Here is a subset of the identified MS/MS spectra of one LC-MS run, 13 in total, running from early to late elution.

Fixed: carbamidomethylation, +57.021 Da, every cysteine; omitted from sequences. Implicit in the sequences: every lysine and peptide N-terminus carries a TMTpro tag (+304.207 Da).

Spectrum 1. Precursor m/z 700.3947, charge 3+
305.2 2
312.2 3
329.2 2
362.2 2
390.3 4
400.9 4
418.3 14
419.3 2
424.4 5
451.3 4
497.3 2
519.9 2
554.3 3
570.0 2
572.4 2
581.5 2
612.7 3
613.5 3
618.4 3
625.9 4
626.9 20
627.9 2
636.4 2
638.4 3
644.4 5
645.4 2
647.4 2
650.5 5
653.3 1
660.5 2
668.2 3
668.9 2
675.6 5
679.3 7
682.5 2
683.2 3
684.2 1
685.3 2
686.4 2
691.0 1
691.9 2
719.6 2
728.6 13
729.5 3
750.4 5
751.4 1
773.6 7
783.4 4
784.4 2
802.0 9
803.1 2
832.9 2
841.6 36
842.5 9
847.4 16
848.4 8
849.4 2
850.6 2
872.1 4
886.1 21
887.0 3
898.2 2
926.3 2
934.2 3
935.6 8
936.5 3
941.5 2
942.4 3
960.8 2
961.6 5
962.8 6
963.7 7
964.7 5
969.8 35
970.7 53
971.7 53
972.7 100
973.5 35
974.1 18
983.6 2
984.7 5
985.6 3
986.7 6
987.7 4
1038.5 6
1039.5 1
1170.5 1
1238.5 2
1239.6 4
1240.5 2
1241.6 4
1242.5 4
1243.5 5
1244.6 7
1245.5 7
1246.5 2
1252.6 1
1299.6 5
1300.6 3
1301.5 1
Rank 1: LPERPGPSNPPVGPAPGR, probability 99%
Precursor error: +0.7 ppm
Explained intensity: 27%
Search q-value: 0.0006
Species: Homo sapiens
Fragment matches: {"a1": 390.3, "b1": 418.3, "b1 M+1": 419.3, "y9++": 424.4, "y6": 554.3, "b9++": 626.9, "b3": 644.4, "b3 M+1": 645.4, "y14++": 650.5, "y15++": 728.6, "y8": 750.4, "y8 M+1": 751.4, "b12++": 773.6, "b13++": 802.0, "y17++": 841.6, "y9": 847.4, "y9 M+1": 848.4, "b15++": 886.1, "y10": 961.6, "y14": 1299.6, "y14 M+1": 1300.6}

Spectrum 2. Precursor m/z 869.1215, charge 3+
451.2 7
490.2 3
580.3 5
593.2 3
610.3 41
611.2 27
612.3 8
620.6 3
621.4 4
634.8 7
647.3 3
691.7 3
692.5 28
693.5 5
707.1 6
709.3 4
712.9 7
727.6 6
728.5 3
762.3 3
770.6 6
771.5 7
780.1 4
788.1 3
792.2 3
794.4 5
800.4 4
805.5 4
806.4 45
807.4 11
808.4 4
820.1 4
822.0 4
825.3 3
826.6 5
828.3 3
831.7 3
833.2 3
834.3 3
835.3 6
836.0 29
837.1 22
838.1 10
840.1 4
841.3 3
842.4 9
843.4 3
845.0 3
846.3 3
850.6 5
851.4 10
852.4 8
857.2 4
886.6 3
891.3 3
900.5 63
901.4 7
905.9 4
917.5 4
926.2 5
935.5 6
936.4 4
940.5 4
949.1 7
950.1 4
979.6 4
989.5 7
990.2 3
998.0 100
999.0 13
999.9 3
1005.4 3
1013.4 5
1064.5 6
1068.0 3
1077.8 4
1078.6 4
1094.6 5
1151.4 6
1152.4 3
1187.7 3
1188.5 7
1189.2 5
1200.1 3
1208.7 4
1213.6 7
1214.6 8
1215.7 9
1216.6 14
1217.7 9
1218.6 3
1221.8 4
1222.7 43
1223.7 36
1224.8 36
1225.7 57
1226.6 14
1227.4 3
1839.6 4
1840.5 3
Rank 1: LKECEDASEEPEEK, probability 99%
Precursor error: +0.6 ppm
Explained intensity: 33%
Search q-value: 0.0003
Species: Homo sapiens
Fragment matches: {"y1": 451.2, "y2": 580.3, "b6++ or y3-NH3": 692.5, "y3": 709.3, "b8++": 771.5, "y4": 806.4, "y4 M+1": 807.4, "b9++": 836.0, "b2": 850.6, "b10++": 900.5, "y5-H2O": 917.5, "y5": 935.5, "y5 M+1": 936.4, "b11++": 949.1, "b3": 979.6, "y6": 1064.5, "y13++": 1094.6, "y8": 1222.7, "y8 M+1": 1223.7}

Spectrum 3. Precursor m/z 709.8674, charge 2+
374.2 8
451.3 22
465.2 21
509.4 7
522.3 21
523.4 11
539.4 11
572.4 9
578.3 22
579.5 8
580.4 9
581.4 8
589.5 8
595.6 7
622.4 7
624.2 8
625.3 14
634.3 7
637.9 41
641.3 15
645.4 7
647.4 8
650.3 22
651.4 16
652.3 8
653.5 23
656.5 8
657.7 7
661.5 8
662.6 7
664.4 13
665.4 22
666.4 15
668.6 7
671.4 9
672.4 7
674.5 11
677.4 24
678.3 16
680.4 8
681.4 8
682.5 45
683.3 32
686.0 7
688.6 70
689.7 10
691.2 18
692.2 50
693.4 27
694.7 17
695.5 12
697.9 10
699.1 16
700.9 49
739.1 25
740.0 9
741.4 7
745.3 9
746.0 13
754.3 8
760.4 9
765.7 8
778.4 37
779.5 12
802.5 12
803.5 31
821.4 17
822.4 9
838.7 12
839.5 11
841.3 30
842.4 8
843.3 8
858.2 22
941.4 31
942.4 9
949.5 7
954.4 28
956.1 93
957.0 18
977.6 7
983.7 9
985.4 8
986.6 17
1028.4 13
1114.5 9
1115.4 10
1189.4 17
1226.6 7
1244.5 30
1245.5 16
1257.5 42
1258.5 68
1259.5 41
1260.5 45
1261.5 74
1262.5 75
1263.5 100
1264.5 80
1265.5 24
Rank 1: CISIYSSER, probability 90%
Precursor error: +0.5 ppm
Explained intensity: 20%
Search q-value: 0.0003
Species: Homo sapiens
Fragment matches: {"y3-NH3": 374.2, "b1": 465.2, "b2": 578.3, "b2 M+1": 579.5, "y5-NH3": 624.2, "y5": 641.3, "b3-H2O": 647.4, "b3": 665.4, "p-H2O++": 700.9, "y6": 754.3, "b4-H2O": 760.4, "b4": 778.4, "b4 M+1": 779.5, "y7": 841.3, "y7 M+1": 842.4, "b5": 941.4, "b5 M+1": 942.4, "y8": 954.4, "b6": 1028.4, "b7": 1115.4, "b8-H2O": 1226.6, "b8": 1244.5, "b8 M+1": 1245.5}

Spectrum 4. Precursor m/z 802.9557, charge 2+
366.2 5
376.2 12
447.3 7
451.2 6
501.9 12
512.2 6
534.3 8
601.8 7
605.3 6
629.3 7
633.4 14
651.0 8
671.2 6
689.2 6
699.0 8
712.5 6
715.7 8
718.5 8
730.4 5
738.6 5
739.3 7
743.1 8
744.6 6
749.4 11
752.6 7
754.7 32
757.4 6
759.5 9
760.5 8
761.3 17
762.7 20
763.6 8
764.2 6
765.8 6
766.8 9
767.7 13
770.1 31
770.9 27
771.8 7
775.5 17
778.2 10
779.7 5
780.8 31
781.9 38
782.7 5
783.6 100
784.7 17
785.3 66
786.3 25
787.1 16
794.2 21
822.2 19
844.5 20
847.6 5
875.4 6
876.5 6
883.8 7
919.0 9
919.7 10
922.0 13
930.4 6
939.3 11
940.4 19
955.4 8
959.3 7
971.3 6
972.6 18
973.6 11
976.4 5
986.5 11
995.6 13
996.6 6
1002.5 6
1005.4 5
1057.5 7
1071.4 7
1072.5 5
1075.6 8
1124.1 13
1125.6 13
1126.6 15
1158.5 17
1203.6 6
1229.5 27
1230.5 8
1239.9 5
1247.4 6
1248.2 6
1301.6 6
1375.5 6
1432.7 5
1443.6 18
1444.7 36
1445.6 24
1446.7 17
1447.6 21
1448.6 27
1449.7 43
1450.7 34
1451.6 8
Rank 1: AASVQNTVQNLR, probability 90%
Precursor error: +0.1 ppm
Explained intensity: 19%
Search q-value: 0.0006
Species: Homo sapiens
Fragment matches: {"b1": 376.2, "b2": 447.3, "y4-H2O": 512.2, "b3": 534.3, "a4": 605.3, "y5": 629.3, "b4": 633.4, "y6-H2O": 712.5, "y6": 730.4, "b5": 761.3, "p-H2O++": 794.2, "y7": 844.5, "b6": 875.4, "b7-NH3": 959.3, "y8": 972.6, "y8 M+1": 973.6, "b7": 976.4, "b8-H2O": 1057.5, "y9": 1071.4, "y9 M+1": 1072.5, "b8": 1075.6, "y10": 1158.5, "b9": 1203.6, "y11": 1229.5, "y11 M+1": 1230.5}

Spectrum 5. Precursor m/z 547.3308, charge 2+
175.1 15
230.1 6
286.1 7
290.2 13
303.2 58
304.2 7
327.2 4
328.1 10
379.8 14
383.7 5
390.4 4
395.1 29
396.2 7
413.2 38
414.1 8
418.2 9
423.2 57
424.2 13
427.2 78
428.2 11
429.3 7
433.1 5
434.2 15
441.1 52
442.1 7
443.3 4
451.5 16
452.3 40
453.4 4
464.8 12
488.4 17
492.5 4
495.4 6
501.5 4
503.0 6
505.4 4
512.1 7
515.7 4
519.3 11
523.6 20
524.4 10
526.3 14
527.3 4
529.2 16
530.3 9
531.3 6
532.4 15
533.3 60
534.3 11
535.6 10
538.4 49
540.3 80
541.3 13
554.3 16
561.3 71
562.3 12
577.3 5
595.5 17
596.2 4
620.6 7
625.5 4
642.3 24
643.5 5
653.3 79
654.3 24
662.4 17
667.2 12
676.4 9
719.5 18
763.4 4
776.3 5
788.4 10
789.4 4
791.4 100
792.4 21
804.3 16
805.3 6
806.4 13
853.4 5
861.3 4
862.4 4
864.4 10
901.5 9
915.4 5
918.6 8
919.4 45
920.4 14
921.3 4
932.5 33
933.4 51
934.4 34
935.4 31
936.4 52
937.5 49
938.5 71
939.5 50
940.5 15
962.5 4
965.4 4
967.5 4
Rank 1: LDSVSLR, probability 90%
Precursor error: +0.6 ppm
Explained intensity: 18%
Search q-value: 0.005
Species: Homo sapiens
Fragment matches: {"y1": 175.1, "b1": 418.2, "a2": 505.4, "b2": 533.3, "b2 M+1": 534.3, "p-H2O++": 538.4, "y5": 561.3, "y5 M+1": 562.3, "y6": 676.4, "b4": 719.5, "b5-H2O": 788.4, "b5-H2O M+1": 789.4, "b5": 806.4, "b6-H2O": 901.5, "b6": 919.4, "b6 M+1": 920.4}

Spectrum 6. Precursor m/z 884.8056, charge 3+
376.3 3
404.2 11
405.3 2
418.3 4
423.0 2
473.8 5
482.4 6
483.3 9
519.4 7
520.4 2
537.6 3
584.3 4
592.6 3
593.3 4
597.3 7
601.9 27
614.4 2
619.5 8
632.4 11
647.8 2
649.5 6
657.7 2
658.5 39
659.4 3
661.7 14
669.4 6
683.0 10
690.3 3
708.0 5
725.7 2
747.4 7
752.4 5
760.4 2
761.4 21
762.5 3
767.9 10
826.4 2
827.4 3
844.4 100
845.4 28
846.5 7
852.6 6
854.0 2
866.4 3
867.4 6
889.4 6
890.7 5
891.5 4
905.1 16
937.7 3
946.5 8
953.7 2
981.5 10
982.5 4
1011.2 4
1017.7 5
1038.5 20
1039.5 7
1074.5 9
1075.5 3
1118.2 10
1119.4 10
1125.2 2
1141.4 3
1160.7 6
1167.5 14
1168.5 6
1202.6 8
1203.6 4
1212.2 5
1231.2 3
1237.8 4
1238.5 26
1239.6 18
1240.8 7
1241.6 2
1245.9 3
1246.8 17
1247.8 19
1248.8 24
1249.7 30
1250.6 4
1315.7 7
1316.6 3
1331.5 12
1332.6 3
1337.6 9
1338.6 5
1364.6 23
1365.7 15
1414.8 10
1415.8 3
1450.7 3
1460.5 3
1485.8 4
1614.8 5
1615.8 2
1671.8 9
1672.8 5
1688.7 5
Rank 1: LTLEQGQQLVAEGHPGASQASAR, probability 99%
Precursor error: -0.1 ppm
Explained intensity: 58%
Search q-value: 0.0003
Species: Homo sapiens
Fragment matches: {"y4": 404.2, "y4 M+1": 405.3, "b1": 418.3, "b2": 519.4, "b2 M+1": 520.4, "y12++": 584.3, "b8++": 601.9, "b3-H2O": 614.4, "b3": 632.4, "b9++": 658.5, "y14++": 669.4, "y7": 690.3, "y8": 747.4, "b4": 761.4, "b4 M+1": 762.5, "y9-H2O": 826.4, "y9": 844.4, "y9 M+1": 845.4, "y17++": 854.0, "b5": 889.4, "b14++": 905.1, "b15++": 953.7, "y10": 981.5, "y10 M+1": 982.5, "b17++": 1017.7, "y11": 1038.5, "y11 M+1": 1039.5, "b7": 1074.5, "b7 M+1": 1075.5, "y22++": 1118.2, "b19++": 1125.2, "b20++": 1160.7, "y12": 1167.5, "y12 M+1": 1168.5, "b8": 1202.6, "b8 M+1": 1203.6, "y13": 1238.5, "b9": 1315.7, "b9 M+1": 1316.6, "y14": 1337.6, "y14 M+1": 1338.6, "b10": 1414.8, "b10 M+1": 1415.8, "y15": 1450.7, "b11": 1485.8, "b12": 1614.8, "b12 M+1": 1615.8, "b13": 1671.8, "b13 M+1": 1672.8}

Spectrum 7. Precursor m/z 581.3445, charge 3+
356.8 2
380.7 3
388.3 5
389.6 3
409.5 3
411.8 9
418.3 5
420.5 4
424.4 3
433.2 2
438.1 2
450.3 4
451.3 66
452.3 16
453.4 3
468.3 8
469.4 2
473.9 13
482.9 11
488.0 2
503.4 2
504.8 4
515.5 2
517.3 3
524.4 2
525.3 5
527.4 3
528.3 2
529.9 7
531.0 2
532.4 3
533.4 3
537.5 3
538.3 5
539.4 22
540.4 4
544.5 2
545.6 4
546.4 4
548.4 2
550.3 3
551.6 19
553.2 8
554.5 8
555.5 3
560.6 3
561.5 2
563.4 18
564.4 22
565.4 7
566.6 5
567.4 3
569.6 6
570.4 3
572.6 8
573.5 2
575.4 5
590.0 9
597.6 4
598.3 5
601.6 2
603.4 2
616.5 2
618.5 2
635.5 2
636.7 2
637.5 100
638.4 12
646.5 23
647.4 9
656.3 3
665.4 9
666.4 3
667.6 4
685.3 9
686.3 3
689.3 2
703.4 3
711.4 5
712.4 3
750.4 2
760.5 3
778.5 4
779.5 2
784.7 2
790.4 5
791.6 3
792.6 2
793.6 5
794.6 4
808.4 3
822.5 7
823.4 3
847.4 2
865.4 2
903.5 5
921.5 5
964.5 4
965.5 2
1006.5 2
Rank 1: QESESVLTLK, probability 98%
Precursor error: -0.1 ppm
Explained intensity: 46%
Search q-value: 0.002
Species: Homo sapiens
Fragment matches: {"y1": 451.3, "y1 M+1": 452.3, "b6-H2O++ or y6-H2O++": 473.9, "y6++ or b6++": 482.9, "b7++": 539.4, "y2": 564.4, "y2 M+1": 565.4, "b8++": 590.0, "b9-H2O++": 637.5, "b9++ or y9-H2O++": 646.5, "y3": 665.4, "y3 M+1": 666.4, "b5": 865.4}

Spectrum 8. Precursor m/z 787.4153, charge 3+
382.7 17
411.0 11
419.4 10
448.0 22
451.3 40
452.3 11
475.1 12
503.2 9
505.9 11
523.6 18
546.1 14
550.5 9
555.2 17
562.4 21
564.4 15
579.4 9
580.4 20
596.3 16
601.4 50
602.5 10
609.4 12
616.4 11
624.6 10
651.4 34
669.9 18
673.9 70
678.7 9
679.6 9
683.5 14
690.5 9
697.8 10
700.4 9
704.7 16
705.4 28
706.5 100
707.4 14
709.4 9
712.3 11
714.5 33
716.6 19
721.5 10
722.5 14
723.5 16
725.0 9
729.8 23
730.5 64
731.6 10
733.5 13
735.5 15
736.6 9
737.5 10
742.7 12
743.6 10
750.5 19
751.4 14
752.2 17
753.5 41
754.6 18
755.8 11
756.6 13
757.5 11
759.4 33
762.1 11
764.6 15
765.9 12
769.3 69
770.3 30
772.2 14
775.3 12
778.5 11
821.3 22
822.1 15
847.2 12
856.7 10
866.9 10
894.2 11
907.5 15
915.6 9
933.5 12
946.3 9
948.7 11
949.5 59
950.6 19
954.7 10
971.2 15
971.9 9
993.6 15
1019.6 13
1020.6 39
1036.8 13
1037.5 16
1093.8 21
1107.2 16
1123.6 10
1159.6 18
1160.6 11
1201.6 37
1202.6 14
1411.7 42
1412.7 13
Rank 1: AM(+15.99)AGLGQPLPQEELDAMIR, probability 90%
Precursor error: +1.7 ppm
Explained intensity: 24%
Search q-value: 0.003
Species: Homo sapiens
Fragment matches: {"b9++": 580.4, "y10++": 601.4, "b4": 651.4, "y6-H2O": 700.4, "y12++": 706.5, "b7": 949.5, "b7 M+1": 950.6, "b18++": 1093.8, "b9": 1159.6, "b9 M+1": 1160.6, "y10": 1201.6, "y10 M+1": 1202.6, "y12": 1411.7, "y12 M+1": 1412.7}

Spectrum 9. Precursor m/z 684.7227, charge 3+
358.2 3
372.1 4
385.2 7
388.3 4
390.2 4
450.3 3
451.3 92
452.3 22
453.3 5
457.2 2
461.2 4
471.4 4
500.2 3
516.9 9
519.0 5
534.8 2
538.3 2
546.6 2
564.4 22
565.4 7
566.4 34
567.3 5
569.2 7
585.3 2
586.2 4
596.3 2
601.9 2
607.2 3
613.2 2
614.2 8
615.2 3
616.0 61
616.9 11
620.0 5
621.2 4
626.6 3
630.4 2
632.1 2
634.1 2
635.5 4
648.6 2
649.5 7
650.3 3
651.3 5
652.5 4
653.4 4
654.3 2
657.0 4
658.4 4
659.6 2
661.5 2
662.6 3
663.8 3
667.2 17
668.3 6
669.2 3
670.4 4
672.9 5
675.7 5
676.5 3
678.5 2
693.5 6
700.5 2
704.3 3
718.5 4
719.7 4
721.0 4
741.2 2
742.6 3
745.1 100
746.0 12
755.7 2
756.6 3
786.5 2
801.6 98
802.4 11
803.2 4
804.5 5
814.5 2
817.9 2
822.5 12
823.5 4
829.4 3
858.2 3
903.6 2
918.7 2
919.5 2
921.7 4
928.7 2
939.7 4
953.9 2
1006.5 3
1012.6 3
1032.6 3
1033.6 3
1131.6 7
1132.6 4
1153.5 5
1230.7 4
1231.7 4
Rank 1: FPEPQEVVEELK, probability 99%
Precursor error: +1.3 ppm
Explained intensity: 58%
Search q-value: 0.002
Species: Homo sapiens
Fragment matches: {"y1": 451.3, "b6++": 516.9, "y2": 564.4, "y2 M+1": 565.4, "b7++": 566.4, "b8++": 616.0, "b3": 678.5, "y3": 693.5, "b10++": 745.1, "b11++": 801.6, "y4-H2O": 804.5, "y4": 822.5, "y4 M+1": 823.5, "b6": 1032.6, "b7": 1131.6, "b8": 1230.7, "b8 M+1": 1231.7}

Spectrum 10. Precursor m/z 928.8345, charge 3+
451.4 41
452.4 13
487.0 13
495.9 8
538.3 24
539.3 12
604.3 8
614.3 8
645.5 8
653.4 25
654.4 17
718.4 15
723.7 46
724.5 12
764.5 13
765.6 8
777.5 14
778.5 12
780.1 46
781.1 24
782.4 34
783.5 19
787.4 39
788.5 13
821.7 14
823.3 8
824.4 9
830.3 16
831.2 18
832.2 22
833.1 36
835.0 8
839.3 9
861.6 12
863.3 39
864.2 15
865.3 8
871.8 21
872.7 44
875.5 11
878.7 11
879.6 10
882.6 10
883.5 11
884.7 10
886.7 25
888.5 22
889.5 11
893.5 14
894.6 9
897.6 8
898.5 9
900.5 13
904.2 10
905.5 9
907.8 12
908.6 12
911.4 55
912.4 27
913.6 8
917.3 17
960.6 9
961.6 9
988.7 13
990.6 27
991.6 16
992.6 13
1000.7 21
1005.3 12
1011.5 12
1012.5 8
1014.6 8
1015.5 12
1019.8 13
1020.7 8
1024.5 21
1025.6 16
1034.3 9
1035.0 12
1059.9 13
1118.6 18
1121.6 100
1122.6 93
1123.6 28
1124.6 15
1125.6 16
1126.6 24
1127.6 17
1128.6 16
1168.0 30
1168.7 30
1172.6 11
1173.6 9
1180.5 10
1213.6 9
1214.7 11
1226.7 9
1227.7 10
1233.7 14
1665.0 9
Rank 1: DVQETLMPQVLTTLEEDSK, probability 99%
Precursor error: +2.0 ppm
Explained intensity: 34%
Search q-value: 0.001
Species: Homo sapiens
Fragment matches: {"y1": 451.4, "y1 M+1": 452.4, "b6++": 495.9, "y2": 538.3, "y2 M+1": 539.3, "y3": 653.4, "b10++": 723.7, "b11++": 780.1, "y4": 782.4, "y4 M+1": 783.5, "y12-H2O++": 823.3, "y5": 911.4, "y5 M+1": 912.4, "b6": 990.6, "b6 M+1": 991.6, "y15++": 1005.3, "y6": 1024.5, "y6 M+1": 1025.6, "b7": 1121.6, "y7": 1125.6, "b18++": 1168.0, "y8": 1226.7}

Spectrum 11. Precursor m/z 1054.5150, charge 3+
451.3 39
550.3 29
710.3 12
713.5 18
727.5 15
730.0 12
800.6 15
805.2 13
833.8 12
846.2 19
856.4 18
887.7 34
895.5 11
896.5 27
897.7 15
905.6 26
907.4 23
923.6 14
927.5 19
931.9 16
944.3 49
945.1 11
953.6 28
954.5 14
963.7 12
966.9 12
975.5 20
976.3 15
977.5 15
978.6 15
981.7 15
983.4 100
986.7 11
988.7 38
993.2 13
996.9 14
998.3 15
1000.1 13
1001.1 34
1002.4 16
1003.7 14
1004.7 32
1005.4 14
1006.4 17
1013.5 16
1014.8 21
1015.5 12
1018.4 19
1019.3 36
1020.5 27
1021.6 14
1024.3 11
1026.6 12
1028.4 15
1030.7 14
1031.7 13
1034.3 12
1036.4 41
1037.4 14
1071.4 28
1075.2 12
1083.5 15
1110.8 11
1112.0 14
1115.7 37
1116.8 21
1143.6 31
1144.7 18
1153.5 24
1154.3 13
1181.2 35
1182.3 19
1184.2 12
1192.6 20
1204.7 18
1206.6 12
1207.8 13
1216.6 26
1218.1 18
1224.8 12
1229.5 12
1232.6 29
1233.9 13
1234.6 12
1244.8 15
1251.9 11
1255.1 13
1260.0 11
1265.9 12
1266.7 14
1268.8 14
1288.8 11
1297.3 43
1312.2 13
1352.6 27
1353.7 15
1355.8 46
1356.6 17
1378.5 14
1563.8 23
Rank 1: NTGDADQWCPLLETLTDAEM(+15.99)EK, probability 90%
Precursor error: +1.3 ppm
Explained intensity: 22%
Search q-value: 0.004
Species: Homo sapiens
Fragment matches: {"y1": 451.3, "y3": 727.5, "y11++": 800.6, "y4": 856.4, "y13++": 905.6, "y5": 927.5, "b14-H2O++": 944.3, "b14++": 953.6, "b15-H2O++": 1001.1, "b7": 1006.4, "y7": 1143.6, "y7 M+1": 1144.7, "b8": 1192.6, "b19++": 1218.1, "b9": 1352.6, "b9 M+1": 1353.7, "b21++": 1355.8}

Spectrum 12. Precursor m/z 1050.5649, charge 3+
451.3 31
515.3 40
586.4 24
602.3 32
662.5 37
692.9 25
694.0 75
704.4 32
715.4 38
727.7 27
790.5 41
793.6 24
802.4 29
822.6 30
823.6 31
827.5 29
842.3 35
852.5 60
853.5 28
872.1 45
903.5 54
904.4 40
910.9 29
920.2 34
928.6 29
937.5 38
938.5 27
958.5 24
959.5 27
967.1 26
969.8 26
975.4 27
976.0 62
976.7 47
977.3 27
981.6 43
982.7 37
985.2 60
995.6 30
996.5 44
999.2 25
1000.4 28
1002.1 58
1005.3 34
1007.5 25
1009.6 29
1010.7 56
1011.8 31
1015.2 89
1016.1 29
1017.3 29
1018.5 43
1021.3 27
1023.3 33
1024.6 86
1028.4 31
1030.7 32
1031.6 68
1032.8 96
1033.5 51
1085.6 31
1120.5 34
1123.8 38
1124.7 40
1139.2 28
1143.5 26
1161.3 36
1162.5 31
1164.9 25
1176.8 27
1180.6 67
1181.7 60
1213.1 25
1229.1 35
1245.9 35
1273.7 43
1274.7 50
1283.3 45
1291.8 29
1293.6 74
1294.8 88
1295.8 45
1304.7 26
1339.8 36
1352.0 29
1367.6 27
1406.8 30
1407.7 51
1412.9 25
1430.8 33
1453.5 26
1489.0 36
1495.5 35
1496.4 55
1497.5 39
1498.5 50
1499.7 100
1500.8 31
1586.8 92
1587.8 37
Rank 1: LEDQLQGGQLEEVILQAEHELNLAR, probability 99%
Precursor error: +1.3 ppm
Explained intensity: 18%
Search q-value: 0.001
Species: Homo sapiens
Fragment matches: {"y5": 586.4, "b3": 662.5, "y12++": 704.4, "y6": 715.4, "b4": 790.5, "y7": 852.5, "y7 M+1": 853.5, "b5": 903.5, "b5 M+1": 904.4, "y8": 981.6, "b6 or y18++": 1031.6, "y10": 1180.6, "y10 M+1": 1181.7, "b9": 1273.7, "y11": 1293.6, "y12": 1406.8}

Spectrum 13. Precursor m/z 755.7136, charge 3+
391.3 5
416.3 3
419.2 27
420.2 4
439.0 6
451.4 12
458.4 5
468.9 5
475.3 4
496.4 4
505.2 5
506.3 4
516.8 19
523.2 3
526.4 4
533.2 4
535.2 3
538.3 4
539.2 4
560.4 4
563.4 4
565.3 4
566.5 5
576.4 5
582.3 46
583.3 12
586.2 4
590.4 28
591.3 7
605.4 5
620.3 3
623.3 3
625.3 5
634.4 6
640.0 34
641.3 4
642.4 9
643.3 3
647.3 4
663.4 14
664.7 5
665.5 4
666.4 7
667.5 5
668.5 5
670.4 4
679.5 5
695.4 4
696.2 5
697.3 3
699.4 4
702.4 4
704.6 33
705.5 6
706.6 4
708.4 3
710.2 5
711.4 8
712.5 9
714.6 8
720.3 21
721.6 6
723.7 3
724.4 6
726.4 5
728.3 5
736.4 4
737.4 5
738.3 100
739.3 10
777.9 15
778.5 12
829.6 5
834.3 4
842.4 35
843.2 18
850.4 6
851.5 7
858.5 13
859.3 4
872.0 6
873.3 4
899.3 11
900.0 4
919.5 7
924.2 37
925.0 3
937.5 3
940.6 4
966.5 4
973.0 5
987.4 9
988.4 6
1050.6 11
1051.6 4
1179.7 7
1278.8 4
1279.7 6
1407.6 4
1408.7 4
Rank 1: TESDLSIEVEFEYPFR, probability 90%
Precursor error: +0.7 ppm
Explained intensity: 44%
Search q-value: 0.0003
Species: Homo sapiens
Fragment matches: {"y3": 419.2, "y3 M+1": 420.2, "y4-NH3": 565.3, "y4": 582.3, "y4 M+1": 583.3, "b8++": 590.4, "b9++": 640.0, "b10++": 704.6, "y11++": 708.4, "y5": 711.4, "b4-NH3": 720.3, "b4": 737.4, "b11++": 777.9, "b12++": 842.4, "b5": 850.4, "y6": 858.5, "y6 M+1": 859.3, "b6-H2O": 919.5, "b13++": 924.2, "b6": 937.5, "y7": 987.4, "y7 M+1": 988.4, "b7": 1050.6, "b7 M+1": 1051.6, "b8": 1179.7, "b9": 1278.8, "b10": 1407.6, "b10 M+1": 1408.7}

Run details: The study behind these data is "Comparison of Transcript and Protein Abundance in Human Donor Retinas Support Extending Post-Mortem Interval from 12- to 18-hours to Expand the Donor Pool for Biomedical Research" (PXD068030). The sample comes from Homo sapiens. Cleavage enzyme: trypsin. Spectra were recorded on Orbitrap Eclipse using CID fragmentation. MS2 resolution: low (0.5 m/z tolerance).